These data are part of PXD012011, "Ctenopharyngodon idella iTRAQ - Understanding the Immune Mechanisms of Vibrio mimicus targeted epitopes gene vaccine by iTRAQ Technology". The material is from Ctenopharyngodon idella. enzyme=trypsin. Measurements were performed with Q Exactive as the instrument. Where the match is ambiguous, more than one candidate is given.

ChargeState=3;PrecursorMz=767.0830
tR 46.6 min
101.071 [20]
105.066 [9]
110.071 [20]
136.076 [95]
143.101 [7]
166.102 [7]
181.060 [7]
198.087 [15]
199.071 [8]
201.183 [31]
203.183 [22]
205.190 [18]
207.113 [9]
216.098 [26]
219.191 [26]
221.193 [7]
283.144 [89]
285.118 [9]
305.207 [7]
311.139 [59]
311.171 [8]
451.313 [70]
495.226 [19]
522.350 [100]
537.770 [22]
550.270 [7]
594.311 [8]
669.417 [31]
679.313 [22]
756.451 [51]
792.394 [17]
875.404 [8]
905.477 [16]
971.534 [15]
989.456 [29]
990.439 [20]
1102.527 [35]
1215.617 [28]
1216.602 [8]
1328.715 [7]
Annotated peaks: 451.313 (y(1) +K[iTRAQ8plex]), 522.350 (y(2) +A), 669.417 (y(3) +F), 756.451 (y(4) +S), 971.534 (y(6) +SQ), 311.139 (b(2) +YF), 875.404 (b(7)), 989.456 (b(8) +N), 495.226 (b(8)(2+)), 1102.527 (b(9) +I), 1215.617 (b(10) +L), 1328.715 (b(11) +L), 283.144 (a(2)), 198.087 (internal SQ-H2O), 216.098 (internal SQ), 101.071 (imm. Q), 110.071 (imm. H), 136.076 (imm. Y)
Likeliest peptide: YFIEQGHNILLSQSFAK[iTRAQ8plex]
Confidence: 0.99
Mods: an iTRAQ 8-plex tag on K17
Molecular formula: C100[13C]7H163N26[15N]O29
Error: -1.9 ppm
Share of listed intensity explained: 71%
Cleavages seen: 10 of 16
Protein's organism: Ctenopharyngodon idella
Neutral mass: 2298.227 Da
Residues the ladder does not order: Y1-F2, I3-H7, S12-Q13